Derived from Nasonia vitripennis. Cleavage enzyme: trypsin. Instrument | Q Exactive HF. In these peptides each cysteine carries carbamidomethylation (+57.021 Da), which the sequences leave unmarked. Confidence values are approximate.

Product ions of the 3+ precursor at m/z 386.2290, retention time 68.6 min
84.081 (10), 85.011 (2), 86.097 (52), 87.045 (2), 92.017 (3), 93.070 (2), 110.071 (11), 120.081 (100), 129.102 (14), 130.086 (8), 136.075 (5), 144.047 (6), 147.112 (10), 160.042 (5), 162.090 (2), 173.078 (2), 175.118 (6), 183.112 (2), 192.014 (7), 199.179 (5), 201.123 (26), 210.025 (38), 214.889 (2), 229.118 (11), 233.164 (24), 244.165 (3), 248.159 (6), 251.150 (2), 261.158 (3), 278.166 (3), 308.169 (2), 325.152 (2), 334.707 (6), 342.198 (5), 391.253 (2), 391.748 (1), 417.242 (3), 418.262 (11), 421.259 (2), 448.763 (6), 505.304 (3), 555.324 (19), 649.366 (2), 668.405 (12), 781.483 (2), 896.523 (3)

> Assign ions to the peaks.
y(1)	147.112
y(2)	248.159
y(4)	418.262
y(5)	555.324
y(5)++	278.166
y(6)	668.405
y(6)++	334.707
y(7)	781.483
y(7)++	391.253
y(8)	896.523
y(8)++	448.763
y(9)++	505.304
b(2)	261.158
y(1)-H2O	129.102
y(1)-NH3	130.086
y(4)-NH3++	201.123
a(2)	233.164
internal-LD	229.118
internal-IH	251.150
internal-IHG	308.169
internal-LDI	342.198
K-NH3 immonium	84.081
L/I immonium	86.097
H immonium	110.071
F immonium	120.081

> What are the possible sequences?
FLDIIHGLTK
Est. probability: 99%